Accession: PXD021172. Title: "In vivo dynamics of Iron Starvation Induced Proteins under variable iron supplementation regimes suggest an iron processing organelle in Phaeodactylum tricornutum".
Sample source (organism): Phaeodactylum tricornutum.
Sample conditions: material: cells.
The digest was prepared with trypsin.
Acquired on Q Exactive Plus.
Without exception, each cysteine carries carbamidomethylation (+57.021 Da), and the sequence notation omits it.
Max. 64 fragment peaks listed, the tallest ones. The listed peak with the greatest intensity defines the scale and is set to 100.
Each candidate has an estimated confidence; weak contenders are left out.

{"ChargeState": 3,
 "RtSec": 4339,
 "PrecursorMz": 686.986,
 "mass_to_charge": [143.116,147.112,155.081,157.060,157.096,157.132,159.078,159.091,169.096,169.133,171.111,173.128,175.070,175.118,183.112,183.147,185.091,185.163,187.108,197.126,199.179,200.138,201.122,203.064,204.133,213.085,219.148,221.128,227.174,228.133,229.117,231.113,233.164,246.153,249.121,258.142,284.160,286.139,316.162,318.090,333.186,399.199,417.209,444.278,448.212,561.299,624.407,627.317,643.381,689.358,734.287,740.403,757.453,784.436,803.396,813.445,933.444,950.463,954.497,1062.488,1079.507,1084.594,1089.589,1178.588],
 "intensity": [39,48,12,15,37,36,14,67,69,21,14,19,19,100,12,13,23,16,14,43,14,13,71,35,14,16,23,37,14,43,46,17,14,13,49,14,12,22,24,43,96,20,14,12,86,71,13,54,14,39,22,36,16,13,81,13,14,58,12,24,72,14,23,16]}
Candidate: SDDPAFTFVEFNQLDSAR (confidence 99%)
Mods: none | Calculated monoisotopic mass: 2057.9330 Da | Bonds covered: 13 of 17 | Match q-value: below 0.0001 | Source protein: Uncharacterized protein (PHATR_10319, B5Y4R1) | Residues: 321-338 | Residues whose order the peaks leave open: S1-D2, P4-T7
Labelled peaks: 169.096: internal PA; 175.070: a2; 175.118: y1; 185.091: internal DP-CO; 201.122: internal VE-CO; 203.064: b2; 213.085: internal DP; 221.128: internal FT-CO; 229.117: internal VE; 231.113: internal FT-H2O; 246.153: y2; 249.121: internal FT; 316.162: y3-NH3; 318.090: b3; 333.186: y3; 417.209: internal PAFT; 448.212: y4; 561.299: y5; 689.358: y6; 734.287: b7; 803.396: y7; 933.444: y8-NH3; 950.463: y8; 1062.488: y9-NH3; 1079.507: y9; 1178.588: y10